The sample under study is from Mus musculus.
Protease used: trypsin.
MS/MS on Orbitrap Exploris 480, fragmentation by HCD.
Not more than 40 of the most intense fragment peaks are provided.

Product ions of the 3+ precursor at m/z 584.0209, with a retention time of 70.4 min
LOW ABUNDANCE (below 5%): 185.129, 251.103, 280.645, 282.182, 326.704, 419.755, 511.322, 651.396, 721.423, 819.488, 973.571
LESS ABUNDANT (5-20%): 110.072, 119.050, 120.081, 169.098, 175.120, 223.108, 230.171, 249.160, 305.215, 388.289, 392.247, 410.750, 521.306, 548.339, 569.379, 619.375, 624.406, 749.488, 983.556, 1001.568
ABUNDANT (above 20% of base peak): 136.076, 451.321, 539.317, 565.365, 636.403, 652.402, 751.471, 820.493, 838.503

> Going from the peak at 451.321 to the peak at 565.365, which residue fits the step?
Gap of 114.044 observed, consistent with residue mass 114.043 for asparagine (N).

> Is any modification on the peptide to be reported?
The answer is yes: a TMTpro tag on the N-terminus and a TMTpro tag on K10.

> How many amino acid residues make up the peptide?
10 residues.

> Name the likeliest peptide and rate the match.
[+304.2071]-SFLVSYIANK[+304.2071]
Certainty: 0.99
Competing matches: none in contention

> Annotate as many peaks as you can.
120.081 -> F immonium | 136.076 -> Y immonium | 185.129 -> IA internal | 223.108 -> SY-CO internal | 251.103 -> SY internal | 305.215 -> whole tag | 392.247 -> b1 | 451.321 -> y1 | 511.322 -> a2 | 521.306 -> b2-H2O | 539.317 -> b2 | 548.339 -> y2-NH3 | 565.365 -> y2 | 619.375 -> y3-NH3 | 624.406 -> a3 | 636.403 -> y3 | 652.402 -> b3 | 749.488 -> y4 | 751.471 -> b4 | 820.493 -> b5-H2O | 838.503 -> b5 | 973.571 -> a6 | 983.556 -> b6-H2O | 1001.568 -> b6

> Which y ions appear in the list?
y1, y2, y3 and y4.

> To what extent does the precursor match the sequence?
The deviation from the calculated m/z of 584.0180 is +4.9 ppm.

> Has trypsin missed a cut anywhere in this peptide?
Zero missed sites.